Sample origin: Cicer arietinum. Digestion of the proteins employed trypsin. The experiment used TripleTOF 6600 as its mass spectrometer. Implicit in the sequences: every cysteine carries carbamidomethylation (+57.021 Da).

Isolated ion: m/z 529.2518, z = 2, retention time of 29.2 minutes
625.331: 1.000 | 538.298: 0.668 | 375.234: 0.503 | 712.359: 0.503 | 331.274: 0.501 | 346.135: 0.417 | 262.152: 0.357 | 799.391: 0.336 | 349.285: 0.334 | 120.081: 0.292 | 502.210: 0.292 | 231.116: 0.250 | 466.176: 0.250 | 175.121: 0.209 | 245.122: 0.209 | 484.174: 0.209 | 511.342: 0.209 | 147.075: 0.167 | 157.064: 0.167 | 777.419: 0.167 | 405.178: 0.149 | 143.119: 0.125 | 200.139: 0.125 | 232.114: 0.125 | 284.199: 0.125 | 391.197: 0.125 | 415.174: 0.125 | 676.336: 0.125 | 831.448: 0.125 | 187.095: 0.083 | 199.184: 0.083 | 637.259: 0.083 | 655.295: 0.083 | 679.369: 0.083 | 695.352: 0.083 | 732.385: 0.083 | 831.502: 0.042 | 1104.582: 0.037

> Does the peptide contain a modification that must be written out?
Yes, the peptide carries cyclisation to pyroglutamate on the N-terminus.

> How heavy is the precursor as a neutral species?
1056.489 Da [(m/z − 1.00728) × 2].

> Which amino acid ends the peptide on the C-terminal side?
It is arginine (R).

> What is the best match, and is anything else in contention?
{"[Gln->pyro-Glu]-QFSSSYLSR": "99%"}

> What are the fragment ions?
120.081 imm(F) | 175.121 y1 | 231.116 a2 | 245.122 y2-NH3 | 262.152 y2 | 346.135 b3 | 375.234 y3 | 391.197 y7-H2O²⁺ | 538.298 y4 | 625.331 y5 | 712.359 y6 | 799.391 y7

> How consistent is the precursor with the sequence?
Calculated m/z: 529.2511; error: +1.3 ppm.